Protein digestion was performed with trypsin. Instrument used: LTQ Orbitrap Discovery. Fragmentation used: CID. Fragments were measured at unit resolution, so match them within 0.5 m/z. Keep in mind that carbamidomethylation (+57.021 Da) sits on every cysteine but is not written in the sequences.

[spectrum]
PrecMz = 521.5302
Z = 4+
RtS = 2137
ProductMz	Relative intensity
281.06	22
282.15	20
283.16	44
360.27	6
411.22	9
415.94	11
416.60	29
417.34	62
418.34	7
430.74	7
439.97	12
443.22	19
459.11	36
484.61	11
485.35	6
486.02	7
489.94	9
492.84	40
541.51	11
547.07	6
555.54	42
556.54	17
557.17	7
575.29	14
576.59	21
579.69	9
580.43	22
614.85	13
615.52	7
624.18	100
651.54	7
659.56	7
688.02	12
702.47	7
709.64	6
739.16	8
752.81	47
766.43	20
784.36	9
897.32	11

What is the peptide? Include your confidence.
1) AAVDRIIRVDHAGEYGANR (secure, 99%)

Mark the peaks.
y3	360.27
b11+++	416.60
y4	417.34
y4 M+1	418.34
b13+++	459.11
a5	485.35
b10++	555.54
y15+++	576.59
y5	580.43
y16+++ or b11-H2O++	614.85
b11++	624.18
b12++	659.56
b13++	688.02
y6	709.64
b14++	752.81
y7	766.43

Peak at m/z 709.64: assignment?
m/z 709.64 is labelled y6, which refers to the last 6 residues (EYGANR), charge 1+.

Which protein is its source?
NADPH-dependent 3-demethoxyubiquinone 3-hydroxylase, mitochondrial (Coq7, P97478), residues 47 to 65.

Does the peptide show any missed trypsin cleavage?
Cleavage did not occur after R5 and R8; the total is 2.